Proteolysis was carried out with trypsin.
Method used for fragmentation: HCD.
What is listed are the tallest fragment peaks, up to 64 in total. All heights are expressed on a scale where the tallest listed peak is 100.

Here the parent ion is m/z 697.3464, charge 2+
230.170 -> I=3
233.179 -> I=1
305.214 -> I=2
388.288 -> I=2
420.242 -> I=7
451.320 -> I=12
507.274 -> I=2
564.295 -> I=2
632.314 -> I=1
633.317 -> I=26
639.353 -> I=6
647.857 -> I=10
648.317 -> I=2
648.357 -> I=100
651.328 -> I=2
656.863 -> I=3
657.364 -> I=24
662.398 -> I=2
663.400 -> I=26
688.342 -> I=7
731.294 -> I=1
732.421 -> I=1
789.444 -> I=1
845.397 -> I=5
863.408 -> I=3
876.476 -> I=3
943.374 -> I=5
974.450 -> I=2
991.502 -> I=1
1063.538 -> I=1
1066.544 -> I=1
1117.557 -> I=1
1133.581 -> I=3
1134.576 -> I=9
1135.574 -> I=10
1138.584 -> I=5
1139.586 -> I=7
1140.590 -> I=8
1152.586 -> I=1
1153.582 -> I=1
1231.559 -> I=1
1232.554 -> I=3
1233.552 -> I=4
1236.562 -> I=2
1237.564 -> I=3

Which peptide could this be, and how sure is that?
[TMTpro]-DSGS[Phospho]PDK[TMTpro]
Probability correct: 98%

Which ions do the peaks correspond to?
y1 451.320; y3 663.400; y6 974.450; b1 420.242; b2 507.274; b3 564.295; b4 731.294; b6 943.374; y4-98 732.421; y5-98 789.444; y6-98 876.476; b4-98 633.317; b6-98 845.397; prec-98^2 648.357; prec-18^2 688.342; whole tag 305.214

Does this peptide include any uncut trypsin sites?
Count: 0.

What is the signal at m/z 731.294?
The ion at m/z 731.294 is b4, corresponding to the first 4 residues (DSGS), charge 1+.

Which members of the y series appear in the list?
y1, y3 and y6.

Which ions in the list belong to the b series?
b1, b2, b3, b4 and b6.